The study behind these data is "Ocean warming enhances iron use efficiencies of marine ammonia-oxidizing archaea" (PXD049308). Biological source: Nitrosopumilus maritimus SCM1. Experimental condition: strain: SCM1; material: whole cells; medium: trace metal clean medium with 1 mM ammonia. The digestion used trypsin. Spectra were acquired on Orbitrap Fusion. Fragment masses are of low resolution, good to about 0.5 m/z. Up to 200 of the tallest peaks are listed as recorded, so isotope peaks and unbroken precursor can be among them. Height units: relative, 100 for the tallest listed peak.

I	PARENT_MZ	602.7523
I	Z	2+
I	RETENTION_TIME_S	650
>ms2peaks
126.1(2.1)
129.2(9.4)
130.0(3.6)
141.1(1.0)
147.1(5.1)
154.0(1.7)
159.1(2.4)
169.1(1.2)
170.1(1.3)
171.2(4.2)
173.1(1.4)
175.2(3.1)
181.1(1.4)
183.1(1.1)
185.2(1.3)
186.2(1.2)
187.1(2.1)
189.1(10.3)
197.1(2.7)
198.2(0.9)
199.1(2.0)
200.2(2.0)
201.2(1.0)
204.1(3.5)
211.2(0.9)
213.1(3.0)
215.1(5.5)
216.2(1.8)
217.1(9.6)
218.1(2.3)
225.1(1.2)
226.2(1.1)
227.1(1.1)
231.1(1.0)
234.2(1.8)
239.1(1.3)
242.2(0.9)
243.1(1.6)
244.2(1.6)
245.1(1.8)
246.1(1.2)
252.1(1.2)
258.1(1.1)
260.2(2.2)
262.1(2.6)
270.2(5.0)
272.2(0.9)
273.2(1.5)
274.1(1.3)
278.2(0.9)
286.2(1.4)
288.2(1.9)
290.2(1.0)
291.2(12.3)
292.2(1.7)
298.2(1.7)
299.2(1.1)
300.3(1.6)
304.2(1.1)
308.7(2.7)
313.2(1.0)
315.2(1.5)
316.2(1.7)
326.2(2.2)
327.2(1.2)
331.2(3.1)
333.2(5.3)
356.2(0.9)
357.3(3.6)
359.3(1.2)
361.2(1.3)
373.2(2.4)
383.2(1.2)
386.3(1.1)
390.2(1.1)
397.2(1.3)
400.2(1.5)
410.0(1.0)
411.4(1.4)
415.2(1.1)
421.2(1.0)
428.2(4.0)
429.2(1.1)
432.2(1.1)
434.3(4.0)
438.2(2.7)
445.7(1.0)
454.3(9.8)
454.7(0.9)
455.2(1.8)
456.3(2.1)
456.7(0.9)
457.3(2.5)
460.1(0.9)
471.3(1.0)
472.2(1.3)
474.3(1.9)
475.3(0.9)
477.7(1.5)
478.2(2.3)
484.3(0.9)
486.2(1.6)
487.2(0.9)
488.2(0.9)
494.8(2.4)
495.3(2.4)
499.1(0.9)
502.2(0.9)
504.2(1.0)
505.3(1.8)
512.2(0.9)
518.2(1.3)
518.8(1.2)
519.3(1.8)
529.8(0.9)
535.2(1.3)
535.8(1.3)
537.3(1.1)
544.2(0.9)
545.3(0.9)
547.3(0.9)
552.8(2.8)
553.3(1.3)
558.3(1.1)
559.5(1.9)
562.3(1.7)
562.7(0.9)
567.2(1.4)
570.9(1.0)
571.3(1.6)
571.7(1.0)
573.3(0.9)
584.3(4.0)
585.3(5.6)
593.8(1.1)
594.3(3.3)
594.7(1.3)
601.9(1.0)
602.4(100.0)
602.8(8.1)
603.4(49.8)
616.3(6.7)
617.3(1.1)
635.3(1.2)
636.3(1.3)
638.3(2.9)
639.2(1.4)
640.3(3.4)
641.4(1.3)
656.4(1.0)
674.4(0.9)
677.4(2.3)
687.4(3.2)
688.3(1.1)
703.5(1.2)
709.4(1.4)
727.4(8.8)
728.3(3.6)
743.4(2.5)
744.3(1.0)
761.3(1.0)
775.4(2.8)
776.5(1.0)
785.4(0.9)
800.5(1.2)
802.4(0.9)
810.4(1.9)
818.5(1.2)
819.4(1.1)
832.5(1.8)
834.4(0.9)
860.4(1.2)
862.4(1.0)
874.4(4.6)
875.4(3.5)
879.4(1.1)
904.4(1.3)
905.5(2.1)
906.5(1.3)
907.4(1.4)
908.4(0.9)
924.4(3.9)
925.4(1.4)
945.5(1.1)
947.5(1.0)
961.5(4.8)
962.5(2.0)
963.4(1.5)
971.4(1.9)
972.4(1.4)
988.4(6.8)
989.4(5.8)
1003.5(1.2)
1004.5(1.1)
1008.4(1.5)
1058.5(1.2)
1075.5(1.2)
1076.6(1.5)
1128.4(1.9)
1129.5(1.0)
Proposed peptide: SENM(ox)SWYSGK
How sure: 0.99
Competing matches: none in contention
Modified residues: oxidation on M4 | Formula: C51H73N13O19S | Calculated monoisotopic mass: 1203.4866 Da | Backbone bonds with an ion: 8 of 9 | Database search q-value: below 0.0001 | From protein: Elongation factor 1-alpha (tuf, A9A3J8) | Position in protein: 203-212 | Measured neutral mass: 1203.490 Da | Order not shown by the fragments: S1-E2
Labelled peaks: [(129.2, "y1-H2O"), (147.1, "y1"), (159.1, "imm W"), (187.1, "y2-NH3"), (189.1, "a2"), (199.1, "b2-H2O"), (204.1, "y2"), (217.1, "b2"), (273.2, "y3-H2O"), (291.2, "y3"), (313.2, "b3-H2O"), (331.2, "b3"), (454.3, "y4"), (460.1, "b4-H2O"), (478.2, "b4"), (547.3, "b5-H2O"), (593.8, "precursor-H2O²⁺"), (640.3, "y5"), (641.4, "y5+i"), (727.4, "y6"), (728.3, "y6+i"), (874.4, "y7"), (988.4, "y8")]